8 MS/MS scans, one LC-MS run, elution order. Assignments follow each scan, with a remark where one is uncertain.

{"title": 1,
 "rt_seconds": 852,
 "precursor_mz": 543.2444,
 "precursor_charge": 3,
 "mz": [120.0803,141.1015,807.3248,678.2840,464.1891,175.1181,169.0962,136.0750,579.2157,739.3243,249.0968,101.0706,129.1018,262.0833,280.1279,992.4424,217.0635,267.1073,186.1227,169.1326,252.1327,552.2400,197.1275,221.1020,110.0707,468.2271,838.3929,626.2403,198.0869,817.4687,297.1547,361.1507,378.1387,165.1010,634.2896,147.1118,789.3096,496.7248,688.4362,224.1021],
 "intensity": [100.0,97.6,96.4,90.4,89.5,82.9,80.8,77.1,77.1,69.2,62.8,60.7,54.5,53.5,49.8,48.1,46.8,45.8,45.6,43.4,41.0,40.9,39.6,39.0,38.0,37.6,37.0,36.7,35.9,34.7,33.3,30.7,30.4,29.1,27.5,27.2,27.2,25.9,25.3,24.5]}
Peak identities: 120.0803: immonium F, 807.3248: y6, 678.2840: y5, 464.1891: y3, 175.1181: y1, 579.2157: y4, 101.0706: immonium Q, 262.0833: b2, 992.4424: y7, 552.2400: y8-17^2, 198.0869: b2-64, 297.1547: b3-64, 361.1507: b3, 634.2896: y9^2, 789.3096: y6-18, 496.7248: y7^2
Best hit: M(ox)NVFQK(cam)EVDC(cam)ER (prob. 75%)

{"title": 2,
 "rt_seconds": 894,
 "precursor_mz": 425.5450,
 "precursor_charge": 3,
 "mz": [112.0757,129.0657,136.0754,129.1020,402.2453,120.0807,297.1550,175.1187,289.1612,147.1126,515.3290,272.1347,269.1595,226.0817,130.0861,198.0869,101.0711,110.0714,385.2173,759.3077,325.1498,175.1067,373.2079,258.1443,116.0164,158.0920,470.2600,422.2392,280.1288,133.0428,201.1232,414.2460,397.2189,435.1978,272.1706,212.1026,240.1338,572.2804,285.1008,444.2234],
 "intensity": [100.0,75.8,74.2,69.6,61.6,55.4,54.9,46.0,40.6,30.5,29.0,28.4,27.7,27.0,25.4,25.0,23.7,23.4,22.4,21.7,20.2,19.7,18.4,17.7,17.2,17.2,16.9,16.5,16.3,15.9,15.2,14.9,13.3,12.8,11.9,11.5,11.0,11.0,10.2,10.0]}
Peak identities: 402.2453: y3, 175.1187: y1, 289.1612: y2, 515.3290: y4, 272.1347: y2-17, 385.2173: y3-17, 759.3077: b8, 158.0920: y1-17, 133.0428: immonium C(cam), 397.2189: b5, 212.1026: internal GPG
Best hit: KGPGGC(cam)SDLLNR isolated at M+1 (prob. 85%)
PTMs: carbamidomethylation on C6

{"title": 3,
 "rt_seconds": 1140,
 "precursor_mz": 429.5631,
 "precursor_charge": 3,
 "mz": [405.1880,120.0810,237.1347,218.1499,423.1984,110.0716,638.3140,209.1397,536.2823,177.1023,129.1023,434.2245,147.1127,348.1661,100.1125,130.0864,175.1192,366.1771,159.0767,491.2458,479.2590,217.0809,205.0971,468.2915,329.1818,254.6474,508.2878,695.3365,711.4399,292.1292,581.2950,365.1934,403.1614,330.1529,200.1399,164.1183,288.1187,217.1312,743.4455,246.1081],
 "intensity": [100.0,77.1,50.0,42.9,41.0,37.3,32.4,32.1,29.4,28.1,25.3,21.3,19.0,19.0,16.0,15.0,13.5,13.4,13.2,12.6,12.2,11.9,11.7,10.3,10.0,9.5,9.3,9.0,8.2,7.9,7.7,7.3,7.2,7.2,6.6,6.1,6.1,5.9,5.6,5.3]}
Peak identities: 405.1880: b3-18, 120.0810: immonium F, 237.1347: b2, 218.1499: y2, 423.1984: b3, 110.0716: immonium H, 638.3140: y6, 209.1397: a2, 536.2823: b4, 177.1023: internal GF-28, 129.1023: y1-18, 434.2245: y4, 147.1127: y1, 130.0864: y1-17, 217.0809: internal SE, 205.0971: internal GF, 329.1818: y3-18, 508.2878: a4, 292.1292: internal GFS, 581.2950: y5, 200.1399: y2-18, 288.1187: internal SEA
Best hit: HVE(cam)ILGFSEAK (prob. 70%)

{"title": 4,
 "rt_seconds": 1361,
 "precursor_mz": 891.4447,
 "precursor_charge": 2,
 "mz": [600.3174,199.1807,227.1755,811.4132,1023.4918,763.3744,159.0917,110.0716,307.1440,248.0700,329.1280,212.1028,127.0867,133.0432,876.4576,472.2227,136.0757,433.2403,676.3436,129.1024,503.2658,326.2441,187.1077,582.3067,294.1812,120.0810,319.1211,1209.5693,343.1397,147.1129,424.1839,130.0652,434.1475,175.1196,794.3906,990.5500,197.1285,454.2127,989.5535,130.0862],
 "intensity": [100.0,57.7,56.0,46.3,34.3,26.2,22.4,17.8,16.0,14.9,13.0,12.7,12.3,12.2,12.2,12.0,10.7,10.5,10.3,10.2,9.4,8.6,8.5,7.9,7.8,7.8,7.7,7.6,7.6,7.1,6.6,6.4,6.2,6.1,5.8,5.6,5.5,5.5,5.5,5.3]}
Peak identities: 600.3174: y5, 199.1807: a2, 227.1755: b2, 811.4132: y7, 1023.4918: y9, 159.0917: immonium W, 307.1440: y2, 248.0700: internal SC(cam), 212.1028: internal PN, 133.0432: immonium C(cam), 129.1024: y1-18, 503.2658: y4, 326.2441: b3, 187.1077: internal VS, 294.1812: internal PPV, 1209.5693: y10, 147.1129: y1, 424.1839: internal PDPN, 434.1475: internal SC(cam)W, 794.3906: y7-17, 197.1285: internal PV, 454.2127: internal PPVC(cam), 130.0862: y1-17
Best hit: LIVSC(cam)WPDPNPPVC(cam)K (prob. 90%)
PTMs: carbamidomethylation on C5 and carbamidomethylation on C14 | Precursor error: +6.1 ppm

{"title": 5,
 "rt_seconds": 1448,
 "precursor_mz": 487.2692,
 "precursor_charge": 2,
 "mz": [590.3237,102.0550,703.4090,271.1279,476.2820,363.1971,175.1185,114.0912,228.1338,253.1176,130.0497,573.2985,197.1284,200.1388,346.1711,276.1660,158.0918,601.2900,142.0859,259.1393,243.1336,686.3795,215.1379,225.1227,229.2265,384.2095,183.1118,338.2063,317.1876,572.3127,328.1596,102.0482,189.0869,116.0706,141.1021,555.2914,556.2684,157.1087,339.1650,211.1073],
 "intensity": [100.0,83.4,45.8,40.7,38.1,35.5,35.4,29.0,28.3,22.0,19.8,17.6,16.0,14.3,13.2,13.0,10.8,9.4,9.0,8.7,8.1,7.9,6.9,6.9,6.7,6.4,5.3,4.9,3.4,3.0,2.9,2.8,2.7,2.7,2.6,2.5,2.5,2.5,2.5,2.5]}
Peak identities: 590.3237: y5, 102.0550: immonium E, 703.4090: y6, 271.1279: b2, 476.2820: y4, 363.1971: y3, 175.1185: y1, 114.0912: a1, 228.1338: internal IN, 253.1176: b2-18, 573.2985: y5-17, 200.1388: internal IN-28, 346.1711: y3-17, 276.1660: y2, 158.0918: y1-17, 142.0859: b1, 259.1393: y2-17, 243.1336: a2, 686.3795: y6-17, 384.2095: b3, 572.3127: y5-18, 189.0869: internal ST, 157.1087: y1-18
Best hit: (fo)-IEINLSTR (prob. 90%)
PTMs: formylation on the N-terminus | Precursor error: -0.2 ppm

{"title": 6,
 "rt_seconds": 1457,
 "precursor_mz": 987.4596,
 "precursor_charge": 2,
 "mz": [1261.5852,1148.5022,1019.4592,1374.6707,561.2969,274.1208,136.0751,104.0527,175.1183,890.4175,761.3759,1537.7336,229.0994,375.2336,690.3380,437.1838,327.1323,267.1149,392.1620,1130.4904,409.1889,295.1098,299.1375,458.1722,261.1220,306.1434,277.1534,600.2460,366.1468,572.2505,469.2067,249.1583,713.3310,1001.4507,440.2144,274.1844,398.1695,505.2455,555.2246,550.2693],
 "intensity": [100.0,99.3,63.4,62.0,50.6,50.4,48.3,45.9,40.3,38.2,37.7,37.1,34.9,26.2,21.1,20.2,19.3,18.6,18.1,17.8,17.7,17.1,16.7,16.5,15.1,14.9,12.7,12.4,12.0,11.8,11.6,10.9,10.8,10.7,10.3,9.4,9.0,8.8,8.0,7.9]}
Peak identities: 1261.5852: y11, 1148.5022: y10, 1019.4592: y9, 1374.6707: y12, 561.2969: y5, 274.1208: b3, 136.0751: immonium Y, 104.0527: immonium M, 175.1183: y1, 890.4175: y8, 761.3759: y7, 1537.7336: y13, 375.2336: y3, 690.3380: y6, 437.1838: b4, 327.1323: internal YY, 267.1149: internal MY-28, 1130.4904: y10-18, 409.1889: a4, 295.1098: internal MY, 299.1375: internal YY-28, 458.1722: internal MYY, 277.1534: internal YL, 600.2460: b5, 366.1468: internal AMY, 572.2505: a5, 249.1583: internal YL-28, 713.3310: b6, 1001.4507: y9-18, 440.2144: internal YYL, 274.1844: y2
Best hit: AAMYYLLEEEAEGETVR (prob. 99%)
PTMs: none | Precursor error: -2.1 ppm

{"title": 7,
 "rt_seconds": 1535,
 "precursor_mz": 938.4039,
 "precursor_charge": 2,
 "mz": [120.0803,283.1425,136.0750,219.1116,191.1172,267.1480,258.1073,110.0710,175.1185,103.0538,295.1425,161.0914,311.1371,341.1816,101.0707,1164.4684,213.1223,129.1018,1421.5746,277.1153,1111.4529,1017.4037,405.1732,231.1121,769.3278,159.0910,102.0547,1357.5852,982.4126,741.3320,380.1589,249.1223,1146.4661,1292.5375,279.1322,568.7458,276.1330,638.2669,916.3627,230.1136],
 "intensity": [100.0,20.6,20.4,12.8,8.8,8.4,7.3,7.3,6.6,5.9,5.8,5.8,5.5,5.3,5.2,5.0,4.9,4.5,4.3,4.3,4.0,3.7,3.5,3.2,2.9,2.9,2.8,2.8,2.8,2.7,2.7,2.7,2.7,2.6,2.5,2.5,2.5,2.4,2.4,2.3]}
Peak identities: 120.0803: immonium F, 283.1425: a2, 136.0750: immonium Y, 219.1116: internal FA, 191.1172: internal FA-28, 267.1480: internal FF-28, 258.1073: internal QE, 110.0710: immonium H, 295.1425: internal FF, 161.0914: y2, 311.1371: b2, 101.0707: immonium Q, 1164.4684: b9, 1421.5746: b11, 277.1153: internal EF, 1017.4037: b8, 405.1732: internal FQE, 231.1121: internal TF-18, 769.3278: b6, 102.0547: immonium E, 1357.5852: b11-64, 741.3320: a6, 380.1589: b3-18, 249.1223: internal TF, 1146.4661: b9-18, 1292.5375: b10, 276.1330: internal FQ, 916.3627: b7, 230.1136: internal QE-28
Best hit: FYSFSHM(ox)TFQEFFAA (prob. 99%)
PTMs: oxidation on M7 | Precursor error: -2.2 ppm

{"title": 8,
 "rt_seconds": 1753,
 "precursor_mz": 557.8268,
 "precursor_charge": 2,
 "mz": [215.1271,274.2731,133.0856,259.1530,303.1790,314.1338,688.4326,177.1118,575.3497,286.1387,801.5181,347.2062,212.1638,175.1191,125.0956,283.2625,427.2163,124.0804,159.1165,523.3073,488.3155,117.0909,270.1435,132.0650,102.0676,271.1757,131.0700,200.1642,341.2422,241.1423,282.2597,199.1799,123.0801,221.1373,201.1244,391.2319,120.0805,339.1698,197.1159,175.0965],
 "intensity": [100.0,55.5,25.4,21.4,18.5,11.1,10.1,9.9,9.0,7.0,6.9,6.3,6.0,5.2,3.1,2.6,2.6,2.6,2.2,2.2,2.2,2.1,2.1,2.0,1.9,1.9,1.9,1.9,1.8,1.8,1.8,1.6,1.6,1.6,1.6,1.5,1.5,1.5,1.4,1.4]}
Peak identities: 314.1338: b3, 688.4326: y6, 575.3497: y5, 286.1387: a3, 801.5181: y7, 175.1191: y1, 427.2163: b4, 488.3155: y4, 271.1757: y2-17
Best hit: (fo)-GDILLSSLIR (prob. 85%)
PTMs: formylation on the N-terminus | Precursor error: -0.3 ppm

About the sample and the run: The sample originates from Mus musculus. Protein cleavage by trypsin. Fragmentation: HCD; instrument: Q Exactive HF.